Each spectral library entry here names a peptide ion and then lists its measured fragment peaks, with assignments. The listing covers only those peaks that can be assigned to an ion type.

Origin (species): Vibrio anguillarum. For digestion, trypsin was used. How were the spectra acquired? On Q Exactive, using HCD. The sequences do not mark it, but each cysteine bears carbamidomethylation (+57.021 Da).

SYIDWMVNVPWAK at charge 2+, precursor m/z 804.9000
peak 129.10 I=19 = y1-H2O
peak 130.09 I=9 = y1-NH3
peak 136.08 I=21 = immonium Y
peak 147.11 I=15 = y1
peak 159.09 I=38 = immonium W
peak 169.13 I=7 = int(VP-CO)
peak 197.13 I=6 = int(VP)
peak 201.12 I=6 = y2-NH3
peak 214.12 I=6 = int(VN)
peak 218.15 I=15 = y2
peak 223.11 I=100 = a2
peak 229.12 I=5 = int(ID)
peak 251.10 I=46 = b2
peak 256.14 I=10 = int(PW-CO)
peak 274.12 I=5 = int(DW-CO)
peak 284.14 I=24 = int(PW)
peak 302.11 I=15 = int(DW)
peak 318.13 I=5 = int(WM)
peak 345.16 I=6 = int(MVN)
peak 355.18 I=15 = int(PWA)
peak 404.23 I=7 = y3
peak 415.20 I=7 = int(IDW)
peak 433.15 I=6 = int(DWM)
peak 479.21 I=5 = b4
peak 501.28 I=84 = y4
peak 600.35 I=5 = y5
peak 714.39 I=8 = y6
peak 813.46 I=12 = y7
peak 944.51 I=9 = y8
Reliability: 99%